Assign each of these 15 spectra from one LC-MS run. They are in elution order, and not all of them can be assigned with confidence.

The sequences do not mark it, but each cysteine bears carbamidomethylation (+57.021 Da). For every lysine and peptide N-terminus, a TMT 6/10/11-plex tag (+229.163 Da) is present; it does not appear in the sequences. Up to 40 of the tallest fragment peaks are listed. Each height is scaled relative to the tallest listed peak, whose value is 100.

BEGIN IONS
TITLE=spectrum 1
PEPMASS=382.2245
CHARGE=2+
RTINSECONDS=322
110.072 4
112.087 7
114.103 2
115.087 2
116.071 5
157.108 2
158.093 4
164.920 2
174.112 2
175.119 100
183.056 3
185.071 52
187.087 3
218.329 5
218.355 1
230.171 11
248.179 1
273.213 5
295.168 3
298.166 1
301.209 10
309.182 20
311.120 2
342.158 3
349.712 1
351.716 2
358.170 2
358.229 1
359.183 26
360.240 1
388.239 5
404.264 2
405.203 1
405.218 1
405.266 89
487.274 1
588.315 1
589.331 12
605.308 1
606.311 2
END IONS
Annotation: nothing assigned
Possible identities: none found

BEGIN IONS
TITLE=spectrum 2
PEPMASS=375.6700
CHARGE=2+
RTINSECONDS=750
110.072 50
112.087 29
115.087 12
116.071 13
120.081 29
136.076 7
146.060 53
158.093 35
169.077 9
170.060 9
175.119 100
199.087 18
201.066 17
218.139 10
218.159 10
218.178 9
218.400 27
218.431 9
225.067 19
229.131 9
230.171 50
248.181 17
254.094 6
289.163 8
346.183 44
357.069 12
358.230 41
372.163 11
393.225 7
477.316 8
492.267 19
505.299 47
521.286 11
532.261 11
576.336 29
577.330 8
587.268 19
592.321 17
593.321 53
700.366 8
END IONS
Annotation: nothing assigned
Possible identities: none found

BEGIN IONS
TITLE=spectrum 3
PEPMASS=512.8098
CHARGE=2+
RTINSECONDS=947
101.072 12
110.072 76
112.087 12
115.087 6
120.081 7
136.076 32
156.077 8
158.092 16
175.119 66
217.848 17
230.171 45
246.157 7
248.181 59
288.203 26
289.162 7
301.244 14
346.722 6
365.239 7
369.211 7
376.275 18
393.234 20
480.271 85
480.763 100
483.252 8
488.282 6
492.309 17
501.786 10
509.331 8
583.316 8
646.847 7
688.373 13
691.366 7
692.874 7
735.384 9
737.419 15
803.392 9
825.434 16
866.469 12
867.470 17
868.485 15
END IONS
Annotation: 110.072 is H immonium, 112.087 is R-NH3 immonium, 158.092 is y1-NH3, 175.119 is y1, 230.171 is intact tag, 288.203 is y2, 369.211 is b5^2, 488.282 is y4, 737.419 is b5
Possible identities:
- GLHAEIR (outside chance)

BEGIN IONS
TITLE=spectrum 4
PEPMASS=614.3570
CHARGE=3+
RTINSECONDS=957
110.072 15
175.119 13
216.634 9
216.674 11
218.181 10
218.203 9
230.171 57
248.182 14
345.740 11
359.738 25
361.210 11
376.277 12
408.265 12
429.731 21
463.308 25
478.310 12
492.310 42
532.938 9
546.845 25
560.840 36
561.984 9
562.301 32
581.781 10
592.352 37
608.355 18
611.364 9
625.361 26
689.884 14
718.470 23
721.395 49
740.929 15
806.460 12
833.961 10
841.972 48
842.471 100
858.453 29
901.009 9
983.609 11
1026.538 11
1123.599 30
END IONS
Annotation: nothing assigned
Possible identities: not identified

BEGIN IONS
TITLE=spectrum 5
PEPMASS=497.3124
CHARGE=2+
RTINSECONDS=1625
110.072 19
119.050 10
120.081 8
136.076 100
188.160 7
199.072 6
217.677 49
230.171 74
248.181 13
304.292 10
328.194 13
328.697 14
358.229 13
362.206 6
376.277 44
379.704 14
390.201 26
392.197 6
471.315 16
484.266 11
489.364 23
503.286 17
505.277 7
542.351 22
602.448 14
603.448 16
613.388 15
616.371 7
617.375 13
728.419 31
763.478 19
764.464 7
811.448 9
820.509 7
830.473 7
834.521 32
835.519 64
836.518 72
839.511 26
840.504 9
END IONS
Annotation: nothing assigned
Possible identities: unidentified

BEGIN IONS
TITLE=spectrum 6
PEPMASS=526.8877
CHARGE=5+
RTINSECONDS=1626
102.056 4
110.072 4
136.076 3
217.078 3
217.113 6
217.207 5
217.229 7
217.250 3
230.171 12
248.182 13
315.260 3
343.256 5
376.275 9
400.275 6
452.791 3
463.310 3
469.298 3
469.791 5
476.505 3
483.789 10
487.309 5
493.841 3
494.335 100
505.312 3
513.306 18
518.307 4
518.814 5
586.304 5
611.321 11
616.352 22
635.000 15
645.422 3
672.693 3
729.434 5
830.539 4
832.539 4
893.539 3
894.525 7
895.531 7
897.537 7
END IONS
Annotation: nothing assigned
Possible identities: none found

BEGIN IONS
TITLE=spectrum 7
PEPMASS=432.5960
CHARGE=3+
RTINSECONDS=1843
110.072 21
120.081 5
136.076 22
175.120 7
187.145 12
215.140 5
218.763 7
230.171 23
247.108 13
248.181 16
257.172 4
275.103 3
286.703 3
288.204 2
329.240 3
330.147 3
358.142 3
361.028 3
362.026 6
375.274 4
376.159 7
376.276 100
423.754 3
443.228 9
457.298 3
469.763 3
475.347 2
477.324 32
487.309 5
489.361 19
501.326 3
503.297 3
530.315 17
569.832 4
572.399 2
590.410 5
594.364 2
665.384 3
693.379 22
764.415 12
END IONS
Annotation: nothing assigned
Possible identities: not identified

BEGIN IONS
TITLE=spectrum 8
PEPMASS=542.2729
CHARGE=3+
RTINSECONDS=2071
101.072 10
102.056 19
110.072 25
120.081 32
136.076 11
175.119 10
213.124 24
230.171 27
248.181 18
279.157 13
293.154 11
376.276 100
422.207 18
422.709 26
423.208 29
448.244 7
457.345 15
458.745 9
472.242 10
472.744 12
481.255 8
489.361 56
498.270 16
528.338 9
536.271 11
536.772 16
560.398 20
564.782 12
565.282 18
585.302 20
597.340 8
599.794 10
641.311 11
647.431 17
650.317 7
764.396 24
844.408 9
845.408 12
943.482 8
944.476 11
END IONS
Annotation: nothing assigned
Possible identities: none found

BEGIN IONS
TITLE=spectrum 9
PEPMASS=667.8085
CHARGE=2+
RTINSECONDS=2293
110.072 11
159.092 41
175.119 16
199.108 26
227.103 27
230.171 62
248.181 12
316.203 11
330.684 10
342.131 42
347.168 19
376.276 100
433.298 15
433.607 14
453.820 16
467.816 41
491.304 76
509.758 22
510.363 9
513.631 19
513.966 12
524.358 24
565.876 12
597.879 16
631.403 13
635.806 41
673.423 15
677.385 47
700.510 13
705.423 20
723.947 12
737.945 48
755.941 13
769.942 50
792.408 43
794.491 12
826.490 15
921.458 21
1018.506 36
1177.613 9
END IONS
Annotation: nothing assigned
Possible identities: no confident match

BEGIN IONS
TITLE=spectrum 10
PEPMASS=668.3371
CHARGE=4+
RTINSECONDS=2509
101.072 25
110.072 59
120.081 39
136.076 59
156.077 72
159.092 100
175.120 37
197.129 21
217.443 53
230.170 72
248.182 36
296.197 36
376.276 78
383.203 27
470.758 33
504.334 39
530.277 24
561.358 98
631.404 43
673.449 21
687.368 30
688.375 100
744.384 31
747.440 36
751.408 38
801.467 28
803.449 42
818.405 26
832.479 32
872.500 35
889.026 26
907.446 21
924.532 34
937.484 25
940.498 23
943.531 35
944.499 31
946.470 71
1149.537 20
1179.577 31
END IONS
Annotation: nothing assigned
Possible identities: unassigned

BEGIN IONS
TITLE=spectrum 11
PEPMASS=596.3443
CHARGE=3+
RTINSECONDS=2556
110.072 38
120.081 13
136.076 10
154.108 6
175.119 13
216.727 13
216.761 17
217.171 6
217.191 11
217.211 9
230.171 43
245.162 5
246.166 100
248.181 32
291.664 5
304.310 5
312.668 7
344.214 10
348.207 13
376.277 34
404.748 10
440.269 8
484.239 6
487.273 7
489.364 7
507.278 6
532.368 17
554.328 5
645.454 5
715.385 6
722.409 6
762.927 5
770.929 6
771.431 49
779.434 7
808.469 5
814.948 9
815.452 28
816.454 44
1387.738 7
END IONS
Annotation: nothing assigned
Possible identities: unassigned

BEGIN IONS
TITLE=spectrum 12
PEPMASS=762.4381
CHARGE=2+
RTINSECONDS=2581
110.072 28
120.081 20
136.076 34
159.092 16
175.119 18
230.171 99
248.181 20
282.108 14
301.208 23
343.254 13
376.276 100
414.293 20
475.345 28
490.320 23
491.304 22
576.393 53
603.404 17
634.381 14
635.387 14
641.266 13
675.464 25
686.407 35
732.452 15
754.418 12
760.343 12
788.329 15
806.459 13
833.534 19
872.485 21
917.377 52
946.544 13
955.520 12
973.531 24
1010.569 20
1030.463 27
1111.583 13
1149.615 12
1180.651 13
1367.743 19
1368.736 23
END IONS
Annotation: nothing assigned
Possible identities: unknown

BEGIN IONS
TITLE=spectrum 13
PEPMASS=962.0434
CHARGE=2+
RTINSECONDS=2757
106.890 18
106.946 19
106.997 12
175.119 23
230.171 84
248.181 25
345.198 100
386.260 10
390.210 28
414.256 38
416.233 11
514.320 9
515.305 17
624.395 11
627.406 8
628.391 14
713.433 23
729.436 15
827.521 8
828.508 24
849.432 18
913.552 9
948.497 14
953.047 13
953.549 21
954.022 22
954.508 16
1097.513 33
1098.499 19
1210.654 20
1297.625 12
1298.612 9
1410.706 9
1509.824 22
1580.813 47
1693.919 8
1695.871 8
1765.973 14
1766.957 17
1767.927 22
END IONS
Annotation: nothing assigned
Possible identities: unassigned

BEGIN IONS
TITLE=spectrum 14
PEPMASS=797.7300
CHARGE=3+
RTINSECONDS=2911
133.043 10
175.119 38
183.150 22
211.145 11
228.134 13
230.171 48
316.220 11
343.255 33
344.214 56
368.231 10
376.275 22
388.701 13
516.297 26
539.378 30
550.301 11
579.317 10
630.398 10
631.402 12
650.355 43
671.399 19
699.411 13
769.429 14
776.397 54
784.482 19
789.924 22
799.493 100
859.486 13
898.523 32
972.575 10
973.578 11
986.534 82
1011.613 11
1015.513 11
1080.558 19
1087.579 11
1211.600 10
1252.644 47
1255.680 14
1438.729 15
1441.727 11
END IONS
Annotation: nothing assigned
Possible identities: unassigned

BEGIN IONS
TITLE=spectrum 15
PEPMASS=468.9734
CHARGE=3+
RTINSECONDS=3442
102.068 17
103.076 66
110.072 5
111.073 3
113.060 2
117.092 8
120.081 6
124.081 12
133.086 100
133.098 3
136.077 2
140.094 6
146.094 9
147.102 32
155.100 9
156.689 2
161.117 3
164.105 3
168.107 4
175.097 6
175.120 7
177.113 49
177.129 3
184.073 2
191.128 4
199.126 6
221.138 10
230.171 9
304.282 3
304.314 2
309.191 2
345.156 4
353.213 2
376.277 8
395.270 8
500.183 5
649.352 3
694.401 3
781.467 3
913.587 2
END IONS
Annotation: nothing assigned
Possible identities: none found

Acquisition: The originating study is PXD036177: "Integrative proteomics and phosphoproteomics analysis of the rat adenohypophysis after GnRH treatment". Sample organism: Rattus norvegicus. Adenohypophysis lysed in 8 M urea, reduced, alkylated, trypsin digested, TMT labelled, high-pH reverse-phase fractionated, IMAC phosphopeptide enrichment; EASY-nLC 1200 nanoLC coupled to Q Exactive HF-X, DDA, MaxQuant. Sample details: material: adenohypophysis; multiplexed conditions: negative control and GnRH (gonadorelin) treated. Digestion protease: trypsin. Peptide fragmentation: HCD.